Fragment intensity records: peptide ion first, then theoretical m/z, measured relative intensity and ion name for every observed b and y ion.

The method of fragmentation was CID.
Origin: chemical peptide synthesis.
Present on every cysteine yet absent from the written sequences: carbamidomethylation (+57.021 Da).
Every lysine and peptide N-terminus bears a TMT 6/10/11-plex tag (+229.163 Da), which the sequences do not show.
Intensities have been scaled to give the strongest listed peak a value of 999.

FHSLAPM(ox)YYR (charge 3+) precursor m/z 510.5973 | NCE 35
373.171 [999] = y5++
745.334 [689] = y5+
393.229 [669] = b5++
357.710 [480] = b4++
785.451 [310] = b5+
408.689 [270] = y6++
301.168 [230] = b3++
816.371 [170] = y6+
501.246 [110] = y3+
648.281 [100] = y4+
714.414 [90] = b4+
257.652 [70] = b2++
601.330 [70] = b3+
377.239 [60] = b1+
465.231 [40] = y7++
175.119 [30] = y1+
514.298 [30] = b2+
678.336 [30] = b9++
515.273 [20] = b7++
577.277 [20] = y9++
596.805 [20] = b8++
929.455 [20] = y7+
324.644 [10] = y4++
338.182 [10] = y2+
441.755 [10] = b6++
1016.487 [10] = y8+

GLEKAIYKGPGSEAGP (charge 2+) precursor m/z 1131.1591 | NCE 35
1009.598 [999] = b13++
1045.117 [799] = b14++
1073.627 [789] = b15++
1070.697 [280] = b6+
796.013 [250] = b8++
1591.019 [240] = b8+
957.613 [220] = b5+
945.077 [190] = b12++
1191.621 [190] = y10+
1028.557 [160] = y9+
1233.761 [160] = b7+
824.524 [150] = b9++
886.576 [130] = b4+
901.561 [120] = b11++
931.525 [90] = y14++
1648.040 [90] = b9+
671.299 [80] = y8+
867.004 [70] = y13++
1375.742 [70] = y12+
1304.705 [60] = y11+
614.278 [50] = y7+
529.318 [40] = b3+
1733.000 [40] = y13+
988.067 [30] = y15++
1862.042 [30] = y14+
652.856 [20] = y11++
873.050 [20] = b10++
400.276 [10] = b2+

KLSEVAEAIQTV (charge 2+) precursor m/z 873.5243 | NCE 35
643.890 [999] = b8++
764.461 [959] = b10++
700.512 [669] = b2+
608.371 [360] = b7++
814.985 [180] = b11++
1399.856 [180] = b9+
1286.772 [120] = b8+
543.850 [90] = b6++
1215.735 [90] = b7+
1086.692 [70] = b6+
1015.655 [60] = b5+
916.587 [40] = b4+
587.428 [20] = b1+
347.193 [10] = y3+
787.544 [10] = b3+

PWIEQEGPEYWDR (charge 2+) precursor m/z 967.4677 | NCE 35
922.405 [999] = y7+
1012.530 [562] = b6+
755.429 [468] = b4+
1644.790 [437] = b11+
1759.817 [437] = b12+
1295.647 [375] = b9+
1308.549 [375] = y10+
513.302 [312] = b2+
639.289 [312] = y4+
1179.506 [312] = y9+
883.488 [281] = b5+
1069.552 [281] = b7+
626.386 [250] = b3+
1458.710 [219] = b10+
865.384 [187] = y6+
1421.633 [187] = y11+
1051.448 [125] = y8+
768.331 [62] = y5+
1607.713 [62] = y12+
476.225 [31] = y3+
711.320 [31] = y11++
804.360 [31] = y12++
1166.604 [31] = b8+

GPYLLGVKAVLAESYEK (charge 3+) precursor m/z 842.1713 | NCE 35
785.510 [999] = b11++
679.434 [989] = b9++
728.968 [959] = b10++
885.550 [909] = b13++
821.029 [859] = b12++
643.915 [649] = b8++
955.493 [589] = y6+
1068.578 [519] = y7+
755.414 [500] = y4+
884.456 [400] = y5+
798.474 [380] = y10++
1119.661 [370] = y16++
929.566 [350] = b7+
933.061 [320] = y13++
660.392 [300] = b4+
376.276 [280] = y1+
876.519 [270] = y12++
773.476 [260] = b5+
668.382 [230] = y3+
1075.119 [230] = b16++
1167.646 [200] = y8+
1238.683 [200] = y9+
929.066 [180] = b14++
830.497 [170] = b6+
505.318 [150] = y2+
989.603 [150] = y14++
547.308 [110] = b3+
1010.598 [110] = b15++
1071.135 [90] = y15++
287.192 [60] = b1+
1595.941 [40] = y10+
848.008 [30] = y11++
1286.824 [30] = b8+
1456.929 [30] = b10+
619.845 [20] = y9++
1357.861 [20] = b9+
1570.013 [20] = b11+
1641.050 [20] = b12+
1752.031 [20] = y12+
378.210 [10] = y4++
442.732 [10] = y5++
584.327 [10] = y8++
1770.093 [10] = b13+

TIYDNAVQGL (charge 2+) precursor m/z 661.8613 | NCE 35
1006.541 [999] = b7+
907.472 [549] = b6+
317.182 [366] = y3+
416.250 [83] = y4+
444.302 [67] = b2+
836.435 [67] = b5+
607.365 [50] = b3+
879.421 [50] = y8+
1134.599 [50] = b8+
487.287 [33] = y5+
601.330 [33] = y6+
716.357 [33] = y7+
722.392 [33] = b4+
1191.621 [33] = b9+

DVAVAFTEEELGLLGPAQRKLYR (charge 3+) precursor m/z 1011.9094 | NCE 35
1210.679 [999] = y19++
1295.731 [912] = y21++
1345.266 [836] = y22++
1260.774 [662] = y8+
1175.160 [510] = y18++
515.303 [456] = b3+
857.538 [445] = y13++
922.059 [445] = y14++
614.371 [434] = b4+
685.408 [423] = b5+
1430.879 [380] = y10+
345.197 [337] = b1+
986.581 [293] = y15++
1430.305 [271] = b22++
832.477 [261] = b6+
444.266 [250] = b2+
1320.652 [185] = b10+
1062.567 [152] = b8+
1191.609 [152] = b9+
1101.626 [141] = y17++
933.524 [109] = b7+
1051.102 [109] = y16++
800.996 [98] = y12++
808.524 [87] = y4+
659.401 [76] = y9++
1092.684 [76] = y6+
1348.773 [65] = b21++
1490.758 [65] = b12+
630.891 [54] = y8++
715.943 [54] = y10++
1317.795 [54] = y9+
1433.736 [54] = b11+
772.485 [43] = y11++
1603.842 [43] = b13+
964.625 [33] = y5+
1163.721 [33] = y7+
1292.231 [33] = b20++
1113.602 [22] = b19++
1716.926 [22] = b14+
451.266 [11] = y3+
482.816 [11] = y5++
1773.947 [11] = b15+

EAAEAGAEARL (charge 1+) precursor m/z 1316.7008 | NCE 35
958.468 [999] = b8+
687.378 [350] = y7+
1185.606 [250] = b10+
829.425 [140] = b7+
1029.505 [130] = b9+
630.330 [110] = b4+
758.388 [100] = b6+
701.367 [90] = b5+
501.287 [50] = b3+
430.250 [30] = b2+
616.341 [30] = y6+
887.458 [30] = y9+
816.421 [20] = y8+